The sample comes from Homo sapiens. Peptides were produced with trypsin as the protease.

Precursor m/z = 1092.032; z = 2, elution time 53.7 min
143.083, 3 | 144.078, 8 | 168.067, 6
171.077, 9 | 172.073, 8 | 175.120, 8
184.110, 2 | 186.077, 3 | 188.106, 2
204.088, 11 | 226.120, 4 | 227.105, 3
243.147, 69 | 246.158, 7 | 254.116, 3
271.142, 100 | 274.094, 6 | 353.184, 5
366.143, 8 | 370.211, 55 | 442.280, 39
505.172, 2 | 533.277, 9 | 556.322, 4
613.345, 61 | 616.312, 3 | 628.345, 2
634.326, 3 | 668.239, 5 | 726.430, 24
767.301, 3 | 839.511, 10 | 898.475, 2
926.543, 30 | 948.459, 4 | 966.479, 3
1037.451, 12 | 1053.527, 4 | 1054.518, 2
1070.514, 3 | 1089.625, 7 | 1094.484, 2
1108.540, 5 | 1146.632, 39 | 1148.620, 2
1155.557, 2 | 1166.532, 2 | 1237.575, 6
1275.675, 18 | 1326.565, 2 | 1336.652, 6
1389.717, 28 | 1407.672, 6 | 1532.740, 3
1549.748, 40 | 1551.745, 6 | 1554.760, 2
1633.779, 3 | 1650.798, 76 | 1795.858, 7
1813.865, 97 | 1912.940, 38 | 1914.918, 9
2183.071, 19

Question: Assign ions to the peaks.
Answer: [(144.078, "a1"), (172.073, "b1"), (175.120, "y1"), (243.147, "a2"), (246.158, "y2"), (254.116, "b2-NH3"), (271.142, "b2"), (353.184, "b3-NH3"), (370.211, "b3"), (442.280, "y4"), (505.172, "int. TC(+57.02)NE"), (533.277, "b4"), (556.322, "y5"), (613.345, "y6"), (616.312, "b5-H2O"), (634.326, "b5"), (726.430, "y7"), (839.511, "y8"), (926.543, "y9"), (948.459, "y17-NH3(2+)"), (1037.451, "b8"), (1146.632, "y11"), (1275.675, "y12"), (1389.717, "y13"), (1532.740, "y14-NH3"), (1549.748, "y14"), (1633.779, "y15-NH3"), (1650.798, "y15"), (1795.858, "y16-H2O"), (1813.865, "y16"), (1912.940, "y17"), (2183.071, "p")]

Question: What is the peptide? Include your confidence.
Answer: (+57.02)-NVVYTC(+57.02)NEGYSLIGNPVAR [fairly high, 85%]; something else [very low, 15%]

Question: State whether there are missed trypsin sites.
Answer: None.